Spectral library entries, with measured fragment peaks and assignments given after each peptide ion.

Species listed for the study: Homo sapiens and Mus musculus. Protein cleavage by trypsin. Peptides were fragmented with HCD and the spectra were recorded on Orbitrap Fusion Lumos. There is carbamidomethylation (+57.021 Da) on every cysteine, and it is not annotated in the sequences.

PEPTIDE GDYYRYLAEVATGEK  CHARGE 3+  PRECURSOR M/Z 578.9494
{145.0607, 75} a2,{147.1127, 150} y1,{173.0556, 128} b2,{173.0920, 91} int. AT,
{178.2775, 81},{183.1128, 70},{201.0869, 144} int. AE,{213.1234, 56},
{241.1185, 65},{249.1599, 99} int. YL-CO,{258.1451, 65} y2-H2O,{276.1556, 66} y2,
{277.1552, 64} int. YL,{302.6690, 59} y6 2+,{333.1772, 323} y3,{336.1193, 57} b3,
{366.1977, 108},{395.6798, 112},{434.2250, 585} y4,{443.2170, 85},
{452.2220, 625},{466.2189, 78} b7 2+,{483.2354, 72} int. YYR,{487.2518, 105} y5-H2O,
{487.7405, 102},{501.7383, 89} b8 2+,{505.2621, 1000} y5,{534.2891, 69},
{543.2942, 226},{601.3322, 119},{601.8344, 250},{604.3306, 829} y6,
{618.8330, 165} y11 2+,{622.3539, 111},{655.2836, 262} b5,{663.3254, 114},
{678.8966, 81},{691.3577, 79} y12-H2O 2+,{700.3646, 590} y12 2+,{715.3624, 151} y7-H2O,
{726.3209, 69},{733.3730, 722} y7,{759.3851, 104},{763.3840, 84},
{768.3731, 122},{772.8904, 69} y13-H2O 2+,{773.3918, 77} y13-H2O 2+ iso1,{774.4505, 70},
{781.8961, 625} y13 2+,{786.3989, 77} y8-H2O,{790.3516, 98} a6,{796.3982, 72},
{804.4099, 911} y8,{818.3469, 369} b6,{830.4190, 95},{839.4056, 87} y14 2+,
{903.4358, 109} a7,{905.4888, 73},{931.4312, 365} b7,{959.4636, 126},
{974.4722, 70} a8,{1002.4676, 397} b8,{1131.5099, 559} b9,{1203.6606, 57}
Conf.: 99%